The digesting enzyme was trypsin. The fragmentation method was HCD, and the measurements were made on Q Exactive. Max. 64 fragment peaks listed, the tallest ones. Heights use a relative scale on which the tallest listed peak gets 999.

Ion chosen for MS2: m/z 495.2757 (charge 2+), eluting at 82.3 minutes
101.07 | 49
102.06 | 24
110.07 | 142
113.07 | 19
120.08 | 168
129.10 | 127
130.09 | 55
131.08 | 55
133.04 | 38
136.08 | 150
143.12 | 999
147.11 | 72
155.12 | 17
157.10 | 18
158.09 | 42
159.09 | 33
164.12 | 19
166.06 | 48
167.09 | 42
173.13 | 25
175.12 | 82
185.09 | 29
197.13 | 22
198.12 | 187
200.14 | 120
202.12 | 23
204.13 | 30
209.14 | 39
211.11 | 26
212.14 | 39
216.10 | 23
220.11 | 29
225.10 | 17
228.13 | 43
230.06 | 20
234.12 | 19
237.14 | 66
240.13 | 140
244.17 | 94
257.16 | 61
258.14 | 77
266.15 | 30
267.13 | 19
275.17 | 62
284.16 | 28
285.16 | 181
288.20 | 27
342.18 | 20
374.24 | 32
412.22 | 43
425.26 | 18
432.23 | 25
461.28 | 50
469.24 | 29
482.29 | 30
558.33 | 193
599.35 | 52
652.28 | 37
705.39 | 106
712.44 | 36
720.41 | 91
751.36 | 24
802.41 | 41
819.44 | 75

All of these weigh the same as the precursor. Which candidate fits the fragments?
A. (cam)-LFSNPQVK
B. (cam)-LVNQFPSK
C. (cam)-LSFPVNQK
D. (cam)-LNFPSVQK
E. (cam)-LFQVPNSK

D, that is, (cam)-LNFPSVQK.

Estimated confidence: 85%
Fragment matches: {"y1": 147.11, "y2": 275.17, "y3": 374.24, "y4": 461.28, "y5": 558.33, "y6": 705.39, "y7": 819.44, "b2": 285.16, "b3": 432.23, "y1-H2O": 129.10, "y1-NH3": 130.09, "y2-NH3": 258.14, "y7-NH3": 802.41, "a1": 143.12, "a2": 257.16, "int. PS-CO": 157.10, "int. PS": 185.09, "int. VQ-CO": 200.14, "int. VQ": 228.13, "int. PSV-H2O": 266.15, "int. PSV": 284.16, "int. PSVQ": 412.22, "immonium Q": 101.07, "immonium F": 120.08}